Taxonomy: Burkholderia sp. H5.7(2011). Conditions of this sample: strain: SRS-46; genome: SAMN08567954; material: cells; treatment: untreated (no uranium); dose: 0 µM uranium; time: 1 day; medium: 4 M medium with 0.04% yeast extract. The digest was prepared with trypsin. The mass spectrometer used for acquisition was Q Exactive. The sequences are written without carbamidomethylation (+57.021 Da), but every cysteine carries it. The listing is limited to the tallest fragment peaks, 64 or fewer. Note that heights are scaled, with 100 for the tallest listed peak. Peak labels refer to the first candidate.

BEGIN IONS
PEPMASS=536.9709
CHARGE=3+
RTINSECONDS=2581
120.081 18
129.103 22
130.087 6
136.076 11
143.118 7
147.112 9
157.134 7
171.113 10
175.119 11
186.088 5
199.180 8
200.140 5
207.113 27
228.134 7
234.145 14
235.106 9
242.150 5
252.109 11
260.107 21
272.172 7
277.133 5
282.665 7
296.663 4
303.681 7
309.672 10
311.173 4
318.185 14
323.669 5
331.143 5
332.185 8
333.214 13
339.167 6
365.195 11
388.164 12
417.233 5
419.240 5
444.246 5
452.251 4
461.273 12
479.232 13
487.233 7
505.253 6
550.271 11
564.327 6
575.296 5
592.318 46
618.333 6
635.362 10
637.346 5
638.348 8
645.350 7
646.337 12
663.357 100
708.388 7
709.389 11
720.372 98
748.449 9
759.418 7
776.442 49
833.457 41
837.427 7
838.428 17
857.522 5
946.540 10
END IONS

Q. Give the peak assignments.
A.
y1-H2O 129.103
y1-NH3 130.087
LG-CO internal 143.118
y1 147.112
LG internal 171.113
IN-CO internal 200.140
IN internal 228.134
y2 234.145
LGA internal 242.150
b3 252.109
MQ internal 260.107
b6^2 296.663
b7-NH3^2 323.669
AMQ internal 331.143
b7^2 332.185
y3 333.214
b4 365.195
GAMQ internal 388.164
y8^2 417.233
y4-NH3 444.246
y4 461.273
b5 479.232
a6 564.327
b6-NH3 575.296
b6 592.318
a7 635.362
b7-H2O 645.350
b7-NH3 646.337
b7 663.357
y7 720.372
a8 748.449
b8-NH3 759.418
b8 776.442
y8 833.457
b10 946.540

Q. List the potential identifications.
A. GGHINLAILGAMQVSK (0.98)

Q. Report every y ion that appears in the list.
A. y1, y2, y3, y4, y7 and y8.

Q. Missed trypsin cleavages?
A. It has none.

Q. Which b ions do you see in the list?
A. b3, b4, b5, b6, b7, b8 and b10.